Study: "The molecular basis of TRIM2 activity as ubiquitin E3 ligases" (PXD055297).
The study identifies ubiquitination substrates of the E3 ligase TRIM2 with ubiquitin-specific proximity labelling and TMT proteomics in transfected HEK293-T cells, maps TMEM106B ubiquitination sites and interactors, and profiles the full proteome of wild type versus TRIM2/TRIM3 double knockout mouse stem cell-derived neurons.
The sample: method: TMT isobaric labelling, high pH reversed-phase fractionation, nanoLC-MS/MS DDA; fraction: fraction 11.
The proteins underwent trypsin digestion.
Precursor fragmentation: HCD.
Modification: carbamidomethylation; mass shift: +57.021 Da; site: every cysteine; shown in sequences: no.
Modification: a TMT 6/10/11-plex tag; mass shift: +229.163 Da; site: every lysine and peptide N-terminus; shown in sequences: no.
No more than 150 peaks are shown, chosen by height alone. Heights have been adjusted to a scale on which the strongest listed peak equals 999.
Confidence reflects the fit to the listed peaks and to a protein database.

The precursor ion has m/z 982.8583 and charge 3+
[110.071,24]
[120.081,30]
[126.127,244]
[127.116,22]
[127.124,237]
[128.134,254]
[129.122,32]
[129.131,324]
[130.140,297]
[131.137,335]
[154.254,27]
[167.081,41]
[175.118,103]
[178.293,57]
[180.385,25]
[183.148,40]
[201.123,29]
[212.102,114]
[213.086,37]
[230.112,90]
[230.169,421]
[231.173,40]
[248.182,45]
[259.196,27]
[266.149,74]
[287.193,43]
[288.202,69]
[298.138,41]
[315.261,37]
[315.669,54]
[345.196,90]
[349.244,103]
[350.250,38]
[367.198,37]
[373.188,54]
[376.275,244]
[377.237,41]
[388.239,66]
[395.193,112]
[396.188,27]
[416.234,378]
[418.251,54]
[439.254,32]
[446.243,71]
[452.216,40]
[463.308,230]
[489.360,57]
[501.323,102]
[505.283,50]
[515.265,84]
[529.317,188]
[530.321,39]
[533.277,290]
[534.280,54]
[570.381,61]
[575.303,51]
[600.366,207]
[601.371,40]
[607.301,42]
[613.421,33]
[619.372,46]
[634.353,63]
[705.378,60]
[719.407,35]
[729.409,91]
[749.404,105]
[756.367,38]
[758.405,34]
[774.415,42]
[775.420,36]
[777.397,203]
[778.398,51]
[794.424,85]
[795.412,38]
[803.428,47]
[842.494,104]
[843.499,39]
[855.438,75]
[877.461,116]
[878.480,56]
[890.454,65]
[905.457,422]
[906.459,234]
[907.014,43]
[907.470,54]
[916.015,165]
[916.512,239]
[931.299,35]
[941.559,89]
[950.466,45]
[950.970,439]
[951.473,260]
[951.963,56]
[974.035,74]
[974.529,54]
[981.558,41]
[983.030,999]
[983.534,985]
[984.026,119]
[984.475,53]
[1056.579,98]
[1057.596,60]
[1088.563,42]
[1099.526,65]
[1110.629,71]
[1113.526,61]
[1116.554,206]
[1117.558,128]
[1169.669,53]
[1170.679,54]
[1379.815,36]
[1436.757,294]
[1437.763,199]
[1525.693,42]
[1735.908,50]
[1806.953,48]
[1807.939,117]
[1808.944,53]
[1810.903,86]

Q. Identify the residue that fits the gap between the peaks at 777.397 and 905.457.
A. gap=128.060; residue=glutamine (Q); residue mass=128.059

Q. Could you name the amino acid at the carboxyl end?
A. K, that is, lysine.

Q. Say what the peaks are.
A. 376.28 is y1 +K, 463.31 is y2 +S, 600.37 is y3 +H, 729.41 is y4 +E, 842.49 is y5 +L, 941.56 is y6 +V, 1056.58 is y7 +D, 1169.67 is y8 +I, 1379.82 is y10 +PI, 916.02 is y15^2, 345.20 is b1 +D, 446.24 is b2 +T, 533.28 is b3 +S, 777.40 is b5 +PF, 905.46 is b6 +Q, 1116.55 is b8 +PN, 907.01 is y15-H2O^2, 515.27 is b3-H2O, 1099.53 is b8-NH3, 418.25 is a2, 505.28 is a3, 749.40 is a5, 877.46 is a6, 1088.56 is a8, 266.15 is internal PPA, 298.14 is internal PAE, 373.19 is internal PFQ, 395.19 is internal PPAE, 439.25 is internal PIID, 452.22 is internal PPAEG, 110.07 is immonium H, 120.08 is immonium F, 230.17 is whole tag, 126.13 is tag reporter, 127.12 is tag reporter, 128.13 is tag reporter, 129.13 is tag reporter, 130.14 is tag reporter, 131.14 is tag reporter, 231.17 is whole tag isotope, 534.28 is b3 isotope, 601.37 is y3 isotope, 778.40 is b5 isotope, 843.50 is y5 isotope, 906.46 is b6 isotope, 907.47 is b6 2nd isotope, 916.51 is y15^2 isotope, 1117.56 is b8 isotope, 1170.68 is y8 isotope

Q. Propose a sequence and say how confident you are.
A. DTSPFQPNPPAEGPIIDVLEHSK
Reliability: 99%

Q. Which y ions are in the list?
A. y1, y2, y3, y4, y5, y6, y7, y8, y10 and y15.

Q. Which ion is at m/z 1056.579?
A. The signal at m/z 1056.579 is annotated y7: the last 7 residues (DVLEHSK), charge 1+.

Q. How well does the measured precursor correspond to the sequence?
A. Referenced to the computed m/z of 982.8586, the error is -0.3 ppm.

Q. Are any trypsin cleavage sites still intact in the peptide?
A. None were missed.